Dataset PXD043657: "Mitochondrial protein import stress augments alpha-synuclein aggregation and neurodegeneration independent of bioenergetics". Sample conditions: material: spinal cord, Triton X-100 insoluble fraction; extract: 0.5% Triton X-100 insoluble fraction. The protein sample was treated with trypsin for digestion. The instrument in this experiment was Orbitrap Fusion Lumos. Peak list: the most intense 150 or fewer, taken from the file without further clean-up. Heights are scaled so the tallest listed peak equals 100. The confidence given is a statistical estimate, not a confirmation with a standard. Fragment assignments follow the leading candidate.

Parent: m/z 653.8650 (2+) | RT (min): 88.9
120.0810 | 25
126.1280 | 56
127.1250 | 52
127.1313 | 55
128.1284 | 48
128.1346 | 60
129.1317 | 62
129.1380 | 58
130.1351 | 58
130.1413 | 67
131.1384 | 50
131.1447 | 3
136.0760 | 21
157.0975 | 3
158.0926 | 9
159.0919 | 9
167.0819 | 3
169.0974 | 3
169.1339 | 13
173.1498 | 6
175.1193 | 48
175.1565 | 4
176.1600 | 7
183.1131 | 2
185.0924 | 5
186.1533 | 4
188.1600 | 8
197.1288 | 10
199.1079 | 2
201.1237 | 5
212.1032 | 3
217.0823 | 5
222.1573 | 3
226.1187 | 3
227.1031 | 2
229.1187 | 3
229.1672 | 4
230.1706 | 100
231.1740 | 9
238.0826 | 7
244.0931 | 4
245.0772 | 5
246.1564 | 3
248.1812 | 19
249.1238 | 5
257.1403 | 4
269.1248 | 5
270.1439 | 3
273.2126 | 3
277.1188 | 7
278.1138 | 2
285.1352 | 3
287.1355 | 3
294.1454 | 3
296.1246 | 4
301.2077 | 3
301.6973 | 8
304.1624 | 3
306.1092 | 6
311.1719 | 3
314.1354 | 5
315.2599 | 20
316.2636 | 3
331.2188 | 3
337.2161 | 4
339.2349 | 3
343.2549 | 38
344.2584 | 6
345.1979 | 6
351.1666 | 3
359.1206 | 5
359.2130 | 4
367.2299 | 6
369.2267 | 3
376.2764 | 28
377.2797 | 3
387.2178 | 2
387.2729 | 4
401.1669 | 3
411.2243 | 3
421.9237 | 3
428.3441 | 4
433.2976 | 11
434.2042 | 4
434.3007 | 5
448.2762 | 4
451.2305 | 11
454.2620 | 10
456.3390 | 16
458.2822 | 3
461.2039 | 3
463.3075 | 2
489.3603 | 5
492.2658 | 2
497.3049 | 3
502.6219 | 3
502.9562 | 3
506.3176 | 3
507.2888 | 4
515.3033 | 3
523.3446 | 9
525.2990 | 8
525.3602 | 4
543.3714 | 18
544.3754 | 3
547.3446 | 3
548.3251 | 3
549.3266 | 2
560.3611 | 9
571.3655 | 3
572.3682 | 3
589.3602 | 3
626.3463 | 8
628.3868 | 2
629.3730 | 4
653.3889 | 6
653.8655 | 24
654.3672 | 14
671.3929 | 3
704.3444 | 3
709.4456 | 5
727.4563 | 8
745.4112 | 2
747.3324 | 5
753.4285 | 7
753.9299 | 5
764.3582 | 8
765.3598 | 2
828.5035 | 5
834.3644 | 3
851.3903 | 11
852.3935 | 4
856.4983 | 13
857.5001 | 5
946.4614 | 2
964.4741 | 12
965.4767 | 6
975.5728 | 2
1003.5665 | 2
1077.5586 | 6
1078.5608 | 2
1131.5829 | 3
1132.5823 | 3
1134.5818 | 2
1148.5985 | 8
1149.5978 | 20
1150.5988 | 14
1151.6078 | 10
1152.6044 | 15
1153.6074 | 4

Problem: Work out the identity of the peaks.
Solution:
y1 +R: 175.1193
y2 +E: 304.1624
y3 +F: 451.2305
y6 +PSE: 764.3582
y7 +S: 851.3903
y8 +I: 964.4741
b1 +[TMT6plex]-L: 343.2549
b2 +I: 456.3390
b3 +S: 543.3714
b5 +PS: 727.4563
b6 +E: 856.4983
b7 +F: 1003.5665
y1-NH3: 158.0926
y2-NH3: 287.1355
y3-NH3: 434.2042
y6-NH3: 747.3324
y7-NH3: 834.3644
y8-H2O: 946.4614
b3-H2O: 525.3602
b5-H2O: 709.4456
a1: 315.2599
a2: 428.3441
a6: 828.5035
a7: 975.5728
precursor++: 653.8655
internal-PSE-H2O: 296.1246
internal-PSE: 314.1354
internal-SPSE: 401.1669
internal-PSEF: 461.2039
imm. F: 120.0810
cleaved tag: 230.1706
reporter ion: 126.1280
reporter ion: 127.1250
reporter ion: 127.1313
reporter ion: 128.1284
reporter ion: 128.1346
reporter ion: 129.1317
reporter ion: 129.1380
reporter ion: 130.1351
reporter ion: 130.1413
reporter ion: 131.1384
reporter ion: 131.1447
cleaved tag iso1: 231.1740
a1 iso1: 316.2636
b1 iso1: 344.2584
b3 iso1: 544.3754
precursor++ iso1: 654.3672
y6 iso1: 765.3598
y7 iso1: 852.3935
b6 iso1: 857.5001
y8 iso1: 965.4767

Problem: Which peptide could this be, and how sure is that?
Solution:
1) [TMT6plex]-LISPSEFER 0.99

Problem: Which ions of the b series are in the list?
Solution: b1, b2, b3, b5, b6 and b7.

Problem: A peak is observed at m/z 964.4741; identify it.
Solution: m/z 964.4741 = y8; the last 8 residues (ISPSEFER), charge 1+.

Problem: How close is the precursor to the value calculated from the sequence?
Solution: The m/z calculates to 653.8639, so the error is +1.8 ppm.

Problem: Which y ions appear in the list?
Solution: y1, y2, y3, y6, y7 and y8.